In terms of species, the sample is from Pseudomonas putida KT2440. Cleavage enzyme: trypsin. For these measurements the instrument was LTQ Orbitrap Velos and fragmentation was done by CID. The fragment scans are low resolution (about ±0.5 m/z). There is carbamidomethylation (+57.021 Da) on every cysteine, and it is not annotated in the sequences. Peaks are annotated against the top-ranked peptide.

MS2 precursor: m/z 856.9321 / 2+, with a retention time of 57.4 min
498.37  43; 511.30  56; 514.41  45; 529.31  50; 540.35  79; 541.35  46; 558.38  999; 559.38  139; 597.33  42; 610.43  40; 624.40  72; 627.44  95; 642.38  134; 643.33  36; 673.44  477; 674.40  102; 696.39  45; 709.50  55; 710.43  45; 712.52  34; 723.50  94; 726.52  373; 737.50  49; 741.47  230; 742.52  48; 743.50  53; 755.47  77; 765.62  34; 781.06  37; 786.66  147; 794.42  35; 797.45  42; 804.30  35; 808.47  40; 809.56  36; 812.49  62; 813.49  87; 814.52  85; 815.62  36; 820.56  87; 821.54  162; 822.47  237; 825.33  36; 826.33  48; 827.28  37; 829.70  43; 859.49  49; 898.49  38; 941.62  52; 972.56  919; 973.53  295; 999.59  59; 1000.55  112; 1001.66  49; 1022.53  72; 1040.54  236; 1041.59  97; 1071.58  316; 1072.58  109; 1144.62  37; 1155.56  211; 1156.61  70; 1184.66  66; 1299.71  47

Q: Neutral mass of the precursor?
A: 1711.850 Da, which is the difference m/z − 1.00728 multiplied by 2.

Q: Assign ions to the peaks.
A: y5 at 558.38, y6 at 673.44, y7 at 859.49, y8 at 972.56, y9 at 1071.58, y10 at 1184.66, y11 at 1299.71, y13++ at 743.50, b6 at 529.31, b7 at 642.38, b8 at 741.47, b10 at 1040.54, b11 at 1155.56, y5-H2O at 540.35, b6-H2O at 511.30, b7-H2O at 624.40, b8-H2O at 723.50, b10-H2O at 1022.53, y5 isotope at 559.38, b7 isotope at 643.33, y6 isotope at 674.40, b8 isotope at 742.52, y8 isotope at 973.53, b10 isotope at 1041.59, y9 isotope at 1072.58, b11 isotope at 1156.61

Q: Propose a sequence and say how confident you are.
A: VGADADLVLWDPQGTR 99%

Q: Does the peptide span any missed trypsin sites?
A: No missed cleavages.

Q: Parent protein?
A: D-hydantoinase/dihydropyrimidinase (pydB, A0A140FWK2), residues 387 to 402.

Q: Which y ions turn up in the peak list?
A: y5, y6, y7, y8, y9, y10, y11 and y13.

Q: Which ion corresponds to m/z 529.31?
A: That's b6 at m/z 529.31, in other words the first 6 residues (VGADAD), charge 1+.